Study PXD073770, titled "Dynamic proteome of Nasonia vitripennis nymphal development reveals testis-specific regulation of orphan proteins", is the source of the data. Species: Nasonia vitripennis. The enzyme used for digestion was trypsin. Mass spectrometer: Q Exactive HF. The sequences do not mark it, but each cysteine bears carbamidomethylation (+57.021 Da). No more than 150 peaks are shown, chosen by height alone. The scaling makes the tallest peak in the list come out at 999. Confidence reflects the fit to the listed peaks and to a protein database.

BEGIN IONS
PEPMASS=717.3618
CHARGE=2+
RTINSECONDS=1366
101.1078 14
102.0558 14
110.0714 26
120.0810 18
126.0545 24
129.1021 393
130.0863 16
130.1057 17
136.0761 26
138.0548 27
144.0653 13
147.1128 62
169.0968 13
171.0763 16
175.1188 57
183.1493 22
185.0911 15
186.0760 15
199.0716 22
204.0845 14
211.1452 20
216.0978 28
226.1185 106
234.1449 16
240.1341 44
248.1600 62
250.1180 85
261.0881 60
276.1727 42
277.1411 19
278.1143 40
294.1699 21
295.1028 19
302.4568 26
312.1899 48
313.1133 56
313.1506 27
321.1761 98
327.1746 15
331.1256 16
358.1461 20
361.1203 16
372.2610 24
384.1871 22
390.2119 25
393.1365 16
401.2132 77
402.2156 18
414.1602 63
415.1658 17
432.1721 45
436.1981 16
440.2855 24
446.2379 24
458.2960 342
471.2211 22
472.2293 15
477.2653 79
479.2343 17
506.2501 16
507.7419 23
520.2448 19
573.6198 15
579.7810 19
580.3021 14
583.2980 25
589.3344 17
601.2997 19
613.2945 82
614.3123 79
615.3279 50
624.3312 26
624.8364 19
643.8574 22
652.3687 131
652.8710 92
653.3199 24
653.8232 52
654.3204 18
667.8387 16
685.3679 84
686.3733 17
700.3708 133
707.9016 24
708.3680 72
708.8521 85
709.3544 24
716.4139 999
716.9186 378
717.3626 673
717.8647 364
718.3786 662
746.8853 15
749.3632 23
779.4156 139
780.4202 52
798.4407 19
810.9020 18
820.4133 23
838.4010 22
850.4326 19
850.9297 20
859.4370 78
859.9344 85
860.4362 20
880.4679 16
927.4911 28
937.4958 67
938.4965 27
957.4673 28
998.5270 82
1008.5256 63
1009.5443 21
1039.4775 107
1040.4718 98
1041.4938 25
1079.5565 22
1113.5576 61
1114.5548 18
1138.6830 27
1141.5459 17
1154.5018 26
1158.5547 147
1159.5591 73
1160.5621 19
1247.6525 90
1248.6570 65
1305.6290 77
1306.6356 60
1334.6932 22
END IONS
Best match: KFCAEIAHGVSSK
Conf.: confident
Modifications: only the fixed ones; Molecular formula: C62H100N18O19S; Bond coverage: 12 of 12; Protein: 60S ribosomal protein L32 (100115795, K7J204); Location: 93-105; Species: Nasonia vitripennis; Measured neutral mass: 1432.709 Da; Order taken from the database: none
Peak annotations:
* 101.1078 = a1
* 102.0558 = imm. E
* 110.0714 = imm. H
* 120.0810 = imm. F
* 129.1021 = y1-H2O
* 130.0863 = y1-NH3
* 130.1057 = y1-H2O iso1
* 147.1128 = y1
* 234.1449 = y2
* 276.1727 = b2
* 321.1761 = y3
* 361.1203 = CAE internal
* 436.1981 = b3
* 477.2653 = y5
* 479.2343 = b8++
* 507.7419 = b9++
* 579.7810 = y11++
* 653.3199 = y12++
* 685.3679 = y7
* 686.3733 = y7 iso1
* 708.3680 = prec-H2O++
* 708.8521 = prec-NH3++
* 709.3544 = prec-NH3++ iso1
* 717.3626 = prec++
* 717.8647 = prec++ iso1
* 749.3632 = b6
* 798.4407 = y8
* 820.4133 = b7
* 927.4911 = y9
* 957.4673 = b8
* 998.5270 = y10
* 1113.5576 = b10
* 1114.5548 = b10 iso1
* 1141.5459 = y11-NH3
* 1158.5547 = y11
* 1159.5591 = y11 iso1
* 1160.5621 = y11 iso2
* 1305.6290 = y12
* 1306.6356 = y12 iso1